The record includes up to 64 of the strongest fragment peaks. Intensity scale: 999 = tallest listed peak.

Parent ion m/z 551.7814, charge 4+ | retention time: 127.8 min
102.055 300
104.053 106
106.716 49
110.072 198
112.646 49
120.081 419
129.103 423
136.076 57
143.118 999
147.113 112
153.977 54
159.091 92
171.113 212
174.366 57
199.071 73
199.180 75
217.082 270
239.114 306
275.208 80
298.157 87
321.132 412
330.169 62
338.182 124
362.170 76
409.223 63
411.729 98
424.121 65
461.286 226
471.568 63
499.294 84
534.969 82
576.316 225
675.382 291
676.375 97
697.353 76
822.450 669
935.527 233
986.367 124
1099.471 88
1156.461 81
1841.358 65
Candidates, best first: {"AVTHVGMDESEIIFVDWKK": "firm, 99%"}
Modified residues: none; Elemental formula: C100H154N24O30S; Monoisotopic mass: 2203.0983 Da; Mass error: -0.8 ppm; Explained intensity: 77%; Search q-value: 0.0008; Precursor neutral mass: 2203.096 Da
Peaks accounted for:
102.055 300 E immonium
104.053 106 M immonium
106.716 49 ?
110.072 198 H immonium
112.646 49 ?
120.081 419 F immonium
129.103 423 y(1)-H2O
136.076 57 ?
143.118 999 a(2)
147.113 112 y(1)
153.977 54 ?
159.091 92 W immonium
171.113 212 b(2)
174.366 57 ?
199.071 73 int ES-H2O
199.180 75 ?
217.082 270 int ES
239.114 306 int TH
275.208 80 y(2)
298.157 87 ?
321.132 412 ?
330.169 62 int SEI
338.182 124 int VTH
362.170 76 int FVD
409.223 63 b(4)
411.729 98 y(6)²⁺
424.121 65 ?
461.286 226 y(3)
471.568 63 ?
499.294 84 ?
534.969 82 ?
576.316 225 y(4)
675.382 291 y(5)
676.375 97 ?
697.353 76 ?
822.450 669 y(6)
935.527 233 y(7)
986.367 124 ?
1099.471 88 ?
1156.461 81 ?
1841.358 65 ?

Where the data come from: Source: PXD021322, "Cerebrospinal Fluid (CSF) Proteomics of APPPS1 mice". The sample is from Mus musculus. Experimental condition: material: cerebrospinal fluid; time: adult. The sample was digested using trypsin. Instrument: Q Exactive; fragmentation: HCD.